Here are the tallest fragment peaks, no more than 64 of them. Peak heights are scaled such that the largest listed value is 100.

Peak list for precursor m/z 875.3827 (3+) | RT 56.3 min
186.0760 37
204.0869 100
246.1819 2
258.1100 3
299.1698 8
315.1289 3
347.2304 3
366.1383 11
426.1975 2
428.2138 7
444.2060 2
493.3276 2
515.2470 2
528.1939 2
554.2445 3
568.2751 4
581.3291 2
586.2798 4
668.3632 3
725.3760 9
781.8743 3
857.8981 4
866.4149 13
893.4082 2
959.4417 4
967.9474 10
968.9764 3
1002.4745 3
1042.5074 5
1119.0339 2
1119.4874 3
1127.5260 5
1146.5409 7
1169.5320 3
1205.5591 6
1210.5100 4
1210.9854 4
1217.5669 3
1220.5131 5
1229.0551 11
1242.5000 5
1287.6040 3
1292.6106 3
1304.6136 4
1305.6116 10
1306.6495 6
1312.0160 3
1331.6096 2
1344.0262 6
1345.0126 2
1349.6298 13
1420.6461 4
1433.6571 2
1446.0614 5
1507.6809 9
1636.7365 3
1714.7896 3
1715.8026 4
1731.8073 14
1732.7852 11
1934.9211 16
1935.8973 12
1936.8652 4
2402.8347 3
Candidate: LGQESAGSYN[Glycan:HexNAc2Hex3]GSSFTVK
Certainty: highly likely
Mods: an N-glycan of composition HexNAc2Hex3 on N10; Chemical formula: C108H170N22O53; Calculated mass: 2623.1284 Da; Matched intensity: 62%; Backbone bonds with an ion: 11 of 16; Protein: SAHS8 (RvY_02430-1, A0A1D1UJQ1); Protein's organism: Ramazzottius varieornatus; Order taken from the database: L1-Q3, G7-S8, S13-F14, V16-K17
Matched peaks:
- HexNAc-H2O, 186.0760
- HexNAc, 204.0869
- y2, 246.1819
- internal-QE, 258.1100
- b3, 299.1698
- internal-GQE, 315.1289
- y3, 347.2304
- HexHexNAc, 366.1383
- b4, 428.2138
- b5, 515.2470
- Hex2HexNAc, 528.1939
- b6-18, 568.2751
- y5, 581.3291
- b6, 586.2798
- y6, 668.3632
- y7, 725.3760
- Y0^2, 866.4149
- b9, 893.4082
- Y1^2, 967.9474
- y9, 1002.4745
- y11, 1146.5409
- y12, 1217.5669
- b13-18, 1220.5131
- y13-17, 1287.6040
- y13, 1304.6136
- y14, 1433.6571
- Y0, 1731.8073
- Y1, 1934.9211

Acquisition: The study covers Ramazzottius varieornatus and Hypsibius exemplaris. Recorded for this sample: material: storage cells; treatment: starved 48 h. Enzyme used for proteolysis: trypsin. Instrument used: Orbitrap Exploris 480. Fragmentation used: HCD.